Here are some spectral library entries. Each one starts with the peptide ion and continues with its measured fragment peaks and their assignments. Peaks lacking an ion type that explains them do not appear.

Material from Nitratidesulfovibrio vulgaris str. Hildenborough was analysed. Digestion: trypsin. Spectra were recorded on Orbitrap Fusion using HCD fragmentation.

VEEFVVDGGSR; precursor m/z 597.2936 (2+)
201.124 ... 70 "a2"
229.120 ... 37 "b2"
376.196 ... 100 "y4"
491.224 ... 28 "y5"
590.292 ... 77 "y6"
689.360 ... 38 "y7"
836.429 ... 31 "y8"
965.474 ... 80 "y9"
Confidence: 99%

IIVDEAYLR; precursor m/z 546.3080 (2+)
136.076 ... 4 "immonium Y"
175.120 ... 4 "y1"
199.181 ... 38 "a2"
227.176 ... 15 "b2"
522.307 ... 5 "y4"
651.349 ... 21 "y5"
766.376 ... 26 "y6"
865.446 ... 100 "y7"
978.526 ... 11 "y8"
Confidence: 99%

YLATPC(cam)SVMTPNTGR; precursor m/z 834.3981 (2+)
136.076 ... 31 "immonium Y"
173.093 ... 7 "internal AT"
230.097 ... 4 "internal PC(cam)-28"
249.161 ... 40 "a2"
258.092 ... 11 "internal PC(cam)"
277.156 ... 45 "b2"
286.177 ... 3 "internal LAT"
348.193 ... 22 "b3"
431.231 ... 4 "b4-18"
449.242 ... 5 "b4"
544.288 ... 34 "y5"
610.284 ... 29 "y11^2"
645.336 ... 19 "y6"
660.809 ... 4 "y12^2"
776.375 ... 25 "y7"
825.403 ... 3 "p-18^2"
875.441 ... 12 "y8"
962.478 ... 27 "y9"
1122.503 ... 11 "y10"
1219.560 ... 100 "y11"
1320.610 ... 4 "y12"
1321.606 ... 5 "y12+i"
1391.649 ... 10 "y13"
Confidence: 99%